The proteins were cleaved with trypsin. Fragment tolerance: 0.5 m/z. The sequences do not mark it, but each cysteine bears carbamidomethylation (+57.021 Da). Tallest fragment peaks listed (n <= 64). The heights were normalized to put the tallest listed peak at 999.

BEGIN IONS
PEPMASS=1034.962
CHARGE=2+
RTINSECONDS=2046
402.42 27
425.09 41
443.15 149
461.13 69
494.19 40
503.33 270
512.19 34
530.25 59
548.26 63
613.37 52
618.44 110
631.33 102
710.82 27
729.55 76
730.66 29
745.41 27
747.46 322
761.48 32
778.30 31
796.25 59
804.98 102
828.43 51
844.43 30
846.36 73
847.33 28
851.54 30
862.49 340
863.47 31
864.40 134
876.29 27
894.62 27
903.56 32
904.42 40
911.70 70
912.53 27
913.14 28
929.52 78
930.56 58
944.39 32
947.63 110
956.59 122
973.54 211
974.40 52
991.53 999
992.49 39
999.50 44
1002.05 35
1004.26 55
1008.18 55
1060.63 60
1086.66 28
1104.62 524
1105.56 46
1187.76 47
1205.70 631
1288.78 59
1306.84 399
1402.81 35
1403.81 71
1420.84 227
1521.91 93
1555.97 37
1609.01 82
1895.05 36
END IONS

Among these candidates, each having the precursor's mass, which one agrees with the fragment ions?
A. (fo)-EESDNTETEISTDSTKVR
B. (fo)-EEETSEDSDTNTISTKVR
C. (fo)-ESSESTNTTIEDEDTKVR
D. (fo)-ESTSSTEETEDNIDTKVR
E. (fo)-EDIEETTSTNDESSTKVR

It's C: (fo)-ESSESTNTTIEDEDTKVR. Matching b and y ions: 6 for A, 6 for B, 22 for C, 8 for D and 8 for E.

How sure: 0.90
Peak annotations: 991.53 is y8+, 1205.70 is y10+, 1104.62 is y9+, 1306.84 is y11+, 862.49 is y7+, 747.46 is y6+, 503.33 is y4+, 1420.84 is y12+, 973.54 is y8-H2O+, 443.15 is b4-H2O+, 864.40 is b8+, 956.59 is y17++, 618.44 is y5+, 947.63 is y17-H2O++, 631.33 is b6-H2O+, 804.98 is y14++, 1521.91 is y13+, 1609.01 is y14+, 729.55 is y6-H2O+, 846.36 is b8-H2O+, 1403.81 is y12-NH3+, 461.13 is b4+, 548.26 is b5+, 1060.63 is b10-H2O+, 1288.78 is y11-H2O+, 530.25 is b5-H2O+, 974.40 is y8-H2O+ isotope, 1187.76 is y10-H2O+, 1105.56 is y9+ isotope, 992.49 is y8+ isotope, 1402.81 is y12-H2O+, 761.48 is y13++, 863.47 is y7+ isotope, 844.43 is y7-H2O+, 730.66 is y6-H2O+ isotope, 1086.66 is y9-H2O+, 913.14 is y16++, 402.42 is y3+, 745.41 is b7-H2O+